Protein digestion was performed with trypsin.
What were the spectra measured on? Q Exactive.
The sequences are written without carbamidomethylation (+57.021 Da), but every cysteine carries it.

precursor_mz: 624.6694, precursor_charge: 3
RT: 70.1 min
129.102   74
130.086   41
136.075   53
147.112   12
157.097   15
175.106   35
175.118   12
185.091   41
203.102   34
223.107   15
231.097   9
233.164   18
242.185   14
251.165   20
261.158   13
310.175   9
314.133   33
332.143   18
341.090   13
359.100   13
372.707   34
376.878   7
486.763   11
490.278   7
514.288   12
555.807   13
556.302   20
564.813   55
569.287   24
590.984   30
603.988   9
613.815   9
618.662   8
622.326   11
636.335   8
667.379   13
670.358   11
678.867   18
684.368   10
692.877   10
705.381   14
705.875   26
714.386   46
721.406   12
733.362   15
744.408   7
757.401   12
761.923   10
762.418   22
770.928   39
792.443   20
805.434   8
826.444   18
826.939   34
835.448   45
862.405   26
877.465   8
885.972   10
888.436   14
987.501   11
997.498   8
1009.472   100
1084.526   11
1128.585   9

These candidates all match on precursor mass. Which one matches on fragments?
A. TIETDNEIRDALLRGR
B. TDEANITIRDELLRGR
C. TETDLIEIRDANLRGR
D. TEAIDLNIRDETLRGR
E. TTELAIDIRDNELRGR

TTELAIDIRDNELRGR, candidate E. Matches among the b and y ions: 4 for A, 3 for B, 6 for C, 4 for D and 14 for E.

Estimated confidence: 99%
Assigned peaks: a2 175.106; y1 175.118; b2-H2O 185.091; b2 203.102; internal-TE 231.097; y4^2 251.165; b3-H2O 314.133; b3 332.143; y6^2 372.707; y13^3 514.288; y9-H2O^2 555.807; y9-NH3^2 556.302; y9^2 564.813; y15^3 590.984; y10-NH3^2 613.815; precursor-H2O^3 618.662; y10^2 622.326; y11-NH3^2 670.358; y11^2 678.867; y12-H2O^2 705.381; y12-NH3^2 705.875; y12^2 714.386; y6 744.408; y13-H2O^2 761.923; y13-NH3^2 762.418; y13^2 770.928; y14-H2O^2 826.444; y14-NH3^2 826.939; y14^2 835.448; y15-NH3^2 877.465; y15^2 885.972; b10 1128.585